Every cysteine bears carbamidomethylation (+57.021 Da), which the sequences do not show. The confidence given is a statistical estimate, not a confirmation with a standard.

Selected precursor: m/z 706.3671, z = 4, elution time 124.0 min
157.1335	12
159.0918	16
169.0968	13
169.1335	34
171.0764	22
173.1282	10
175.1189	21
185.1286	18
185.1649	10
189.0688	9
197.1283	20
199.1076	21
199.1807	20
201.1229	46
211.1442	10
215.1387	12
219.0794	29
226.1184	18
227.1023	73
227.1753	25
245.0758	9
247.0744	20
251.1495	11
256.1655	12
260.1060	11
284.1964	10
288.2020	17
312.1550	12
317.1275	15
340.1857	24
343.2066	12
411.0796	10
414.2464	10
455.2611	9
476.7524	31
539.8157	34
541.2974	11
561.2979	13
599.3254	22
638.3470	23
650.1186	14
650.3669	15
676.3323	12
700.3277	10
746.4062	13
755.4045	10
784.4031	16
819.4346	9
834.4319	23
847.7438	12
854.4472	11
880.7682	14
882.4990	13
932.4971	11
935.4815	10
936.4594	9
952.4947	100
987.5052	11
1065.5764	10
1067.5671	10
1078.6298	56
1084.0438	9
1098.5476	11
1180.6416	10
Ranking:
- AALAGAGAATVDEVLMGCVLPAGQGQAPAR [0.90]
Cleavages seen: 11 of 29
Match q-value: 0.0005
Protein match: Acetyl-CoA C-acetyltransferase (SPO3408, Q5LN04)
Species: Ruegeria pomeroyi
Observed mass: 2821.439 Da
Order taken from the database: A1-L3, A4-A6, G7-T10, V11-E13, V14-V19, P21-A22, G23-Q24, G25-Q26, P28-A29
Explained peaks:
175.1189 y1
226.1184 int PAG
256.1655 b3
317.1275 int GCV
343.2066 y3
414.2464 y4
455.2611 b6
476.7524 y10²⁺
599.3254 y6
755.4045 b10
784.4031 y8
952.4947 y10
1065.5764 y11
1098.5476 b13

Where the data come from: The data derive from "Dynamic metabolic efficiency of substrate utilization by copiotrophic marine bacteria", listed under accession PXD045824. The study covers Alteromonas macleodii and Ruegeria pomeroyi DSS-3. Experimental condition: strain: DSS-3; material: cells; medium: acetate. Digestion enzyme: trypsin. Instrument = Orbitrap Fusion.